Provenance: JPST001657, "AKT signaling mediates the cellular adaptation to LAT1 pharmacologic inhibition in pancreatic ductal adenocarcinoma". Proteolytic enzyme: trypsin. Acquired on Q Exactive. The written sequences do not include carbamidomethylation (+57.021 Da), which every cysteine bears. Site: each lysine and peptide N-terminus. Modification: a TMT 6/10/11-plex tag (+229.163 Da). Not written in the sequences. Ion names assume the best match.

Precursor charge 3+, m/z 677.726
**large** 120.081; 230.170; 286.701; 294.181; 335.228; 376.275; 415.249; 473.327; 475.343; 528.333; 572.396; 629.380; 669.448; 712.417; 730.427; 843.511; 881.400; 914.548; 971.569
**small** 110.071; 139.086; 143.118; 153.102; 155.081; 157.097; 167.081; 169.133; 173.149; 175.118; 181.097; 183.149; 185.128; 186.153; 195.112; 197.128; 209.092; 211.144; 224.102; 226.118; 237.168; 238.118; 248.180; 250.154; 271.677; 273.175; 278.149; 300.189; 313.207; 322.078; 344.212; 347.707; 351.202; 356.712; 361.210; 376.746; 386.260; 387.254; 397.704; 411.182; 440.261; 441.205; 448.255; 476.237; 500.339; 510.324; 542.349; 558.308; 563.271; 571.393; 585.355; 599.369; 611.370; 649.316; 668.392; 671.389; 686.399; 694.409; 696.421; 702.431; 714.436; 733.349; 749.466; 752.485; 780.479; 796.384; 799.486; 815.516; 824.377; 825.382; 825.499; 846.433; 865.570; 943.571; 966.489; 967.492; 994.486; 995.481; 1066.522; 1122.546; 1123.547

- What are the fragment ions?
  GP internal (155.081); PV-28 internal (169.133); PL-28 internal (183.149); AL internal (185.128); PP internal (195.112); PV internal (197.128); PL internal (211.144); AGP internal (226.118); intact tag (230.170); y3^2 (286.701); PPV internal (294.181); y4^2 (335.228); b1 (344.212); y1 (376.275); y5-98^2 (376.746); a2 (387.254); b2 (415.249); y2 (475.343); a3 (500.339); b3-18 (510.324); b3 (528.333); y3 (572.396); b4-18 (611.370); b4 (629.380); y4 (669.448); a5 (702.431); b5-18 (712.417); b5 (730.427); y5-98 (752.485); a6 (815.516); b6-18 (825.499); b6 (843.511); y6-98 (865.570); b7 (914.548); a8 (943.571); b8 (971.569)

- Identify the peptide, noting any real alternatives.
  NALTTLAGPLT(ph)PPVK
Confidence: 99%

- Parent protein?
  Negative elongation factor A (NELFA, Q9H3P2), residues 147 to 161.

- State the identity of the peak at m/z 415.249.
  m/z 415.249: b2, the first 2 residues (NA), charge 1+.